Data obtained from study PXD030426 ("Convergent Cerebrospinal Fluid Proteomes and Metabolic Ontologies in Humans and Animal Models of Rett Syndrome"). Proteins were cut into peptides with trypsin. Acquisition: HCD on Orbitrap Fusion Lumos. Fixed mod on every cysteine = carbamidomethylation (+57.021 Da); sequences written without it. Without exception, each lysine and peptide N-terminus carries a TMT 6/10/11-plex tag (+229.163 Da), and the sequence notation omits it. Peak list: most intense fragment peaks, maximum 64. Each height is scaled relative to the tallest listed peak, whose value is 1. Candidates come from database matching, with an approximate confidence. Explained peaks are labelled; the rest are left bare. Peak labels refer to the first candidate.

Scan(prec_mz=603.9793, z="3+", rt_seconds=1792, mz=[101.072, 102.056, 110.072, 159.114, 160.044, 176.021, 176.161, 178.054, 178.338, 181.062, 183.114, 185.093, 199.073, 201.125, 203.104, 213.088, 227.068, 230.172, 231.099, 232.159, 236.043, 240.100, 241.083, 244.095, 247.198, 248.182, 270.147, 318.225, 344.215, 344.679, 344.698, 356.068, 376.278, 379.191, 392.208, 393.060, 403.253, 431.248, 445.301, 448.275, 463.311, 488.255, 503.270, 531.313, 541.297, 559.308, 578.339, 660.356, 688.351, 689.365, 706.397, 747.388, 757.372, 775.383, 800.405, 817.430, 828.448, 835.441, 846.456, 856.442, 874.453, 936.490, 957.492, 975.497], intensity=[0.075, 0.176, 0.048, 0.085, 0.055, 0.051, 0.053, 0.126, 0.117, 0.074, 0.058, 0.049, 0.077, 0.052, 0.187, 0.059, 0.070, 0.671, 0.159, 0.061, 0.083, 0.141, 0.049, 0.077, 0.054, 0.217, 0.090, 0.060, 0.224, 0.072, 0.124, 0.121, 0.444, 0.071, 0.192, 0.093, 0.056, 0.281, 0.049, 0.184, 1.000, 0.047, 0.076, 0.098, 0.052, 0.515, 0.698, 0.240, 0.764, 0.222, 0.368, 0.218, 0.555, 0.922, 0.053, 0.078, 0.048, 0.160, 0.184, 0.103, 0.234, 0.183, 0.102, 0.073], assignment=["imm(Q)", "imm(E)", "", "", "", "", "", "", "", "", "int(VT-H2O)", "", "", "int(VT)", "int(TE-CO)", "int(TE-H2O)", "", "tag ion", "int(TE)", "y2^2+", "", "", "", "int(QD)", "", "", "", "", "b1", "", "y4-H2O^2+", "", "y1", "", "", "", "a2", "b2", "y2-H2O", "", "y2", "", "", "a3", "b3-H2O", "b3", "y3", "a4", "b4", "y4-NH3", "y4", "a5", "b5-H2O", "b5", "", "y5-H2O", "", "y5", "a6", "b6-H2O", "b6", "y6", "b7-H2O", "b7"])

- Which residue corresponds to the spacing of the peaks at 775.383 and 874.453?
  Taking the difference yields 99.070, in agreement with valine (V), residue mass 99.068.

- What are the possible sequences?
  NSQESVTEQDSK, 99%

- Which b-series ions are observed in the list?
  b1, b2, b3, b4, b5, b6 and b7.

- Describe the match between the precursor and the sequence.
  The error is +0.2 ppm, given a calculated m/z of 603.9792.

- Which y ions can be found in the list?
  y1, y2, y3, y4, y5 and y6.

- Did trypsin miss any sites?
  None.